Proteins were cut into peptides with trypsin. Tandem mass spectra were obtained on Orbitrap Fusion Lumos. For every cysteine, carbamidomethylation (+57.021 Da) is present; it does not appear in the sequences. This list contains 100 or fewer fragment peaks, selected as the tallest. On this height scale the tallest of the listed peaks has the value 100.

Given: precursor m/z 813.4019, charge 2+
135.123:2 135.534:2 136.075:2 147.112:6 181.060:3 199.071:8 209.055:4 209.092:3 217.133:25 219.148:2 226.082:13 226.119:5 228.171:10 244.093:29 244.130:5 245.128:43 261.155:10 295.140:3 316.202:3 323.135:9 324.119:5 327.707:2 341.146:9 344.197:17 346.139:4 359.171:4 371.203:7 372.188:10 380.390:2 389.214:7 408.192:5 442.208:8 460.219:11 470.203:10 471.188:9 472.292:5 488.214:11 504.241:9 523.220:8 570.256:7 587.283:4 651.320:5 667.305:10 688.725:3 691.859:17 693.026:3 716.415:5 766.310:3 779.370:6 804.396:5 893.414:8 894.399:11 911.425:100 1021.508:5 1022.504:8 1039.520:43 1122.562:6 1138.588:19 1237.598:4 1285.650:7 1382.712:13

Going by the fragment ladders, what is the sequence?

Charge 2+ and m/z 813.4019 put the neutral mass of the precursor at 1624.789 Da.

y series, C-terminal residue first, counted from water plus a proton (19.018):
y1 147.112: +128.094 = K
y2 261.155: +114.043 = N
y3 389.214: +128.059 = Q
y4 504.241: +115.027 = D
y5 667.305: +163.064 = Y
y7 911.425: +244.120 = possibly F + P, or L/I + M
y8 1039.520: +128.095 = K
y9 1138.588: +99.068 = V
y10 1285.650: +147.062 = F
y11 1382.712: +97.062 = P
Taking the last y ion from MH+ leaves 243.08 = possibly D + Q, or E + N, or G + W

Beginning at a proton (1.007), read the b ions from the N-terminus:
b2 244.093: +243.086 = possibly D + Q, or E + N, or G + W
b3 341.146: +97.053 = P
b4 488.214: +147.068 = F
b5 587.283: +99.069 = V
b ion 1122.562: +535.279 = a gap, not read here
b ion 1237.598: +115.036 = D
Remainder from the last b ion to MH+ minus water: 370.19 = a gap, not read here

From these steps alone: <gap 243.086>PFVK<gap 244.120>YDQNK.

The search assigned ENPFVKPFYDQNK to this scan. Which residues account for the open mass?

243.086: EN, 243.086 by calculation
244.120: PF, 244.121 by calculation
The whole peptide comes to 1624.789 Da, against 1624.789 measured.

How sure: 99%
Annotated peaks: 136.075 [immonium Y]; 147.112 [y1+]; 217.133 [int. PF-CO]; 226.082 [b2-H2O+]; 228.171 [int. VK]; 244.093 [b2+]; 244.130 [y2-NH3+]; 245.128 [int. PF]; 261.155 [y2+]; 323.135 [b3-H2O+]; 324.119 [b3-NH3+]; 341.146 [b3+]; 344.197 [int. PFV]; 359.171 [int. NPF]; 371.203 [y3-H2O+]; 372.188 [y3-NH3+]; 389.214 [y3+]; 408.192 [int. PFY]; 460.219 [a4+]; 470.203 [b4-H2O+]; 471.188 [b4-NH3+]; 472.292 [int. PFVK]; 488.214 [b4+]; 504.241 [y4+]; 523.220 [int. PFYD]; 570.256 [b5-NH3+]; 587.283 [b5+]; 667.305 [y5+]; 691.859 [y11++]; 716.415 [int. PFVKPF]; 804.396 [parent-H2O++]; 893.414 [y7-H2O+]; 894.399 [y7-NH3+]; 911.425 [y7+]; 1021.508 [y8-H2O+]; 1039.520 [y8+]; 1122.562 [b9+]; 1138.588 [y9+]; 1237.598 [b10+]; 1285.650 [y10+]; 1382.712 [y11+]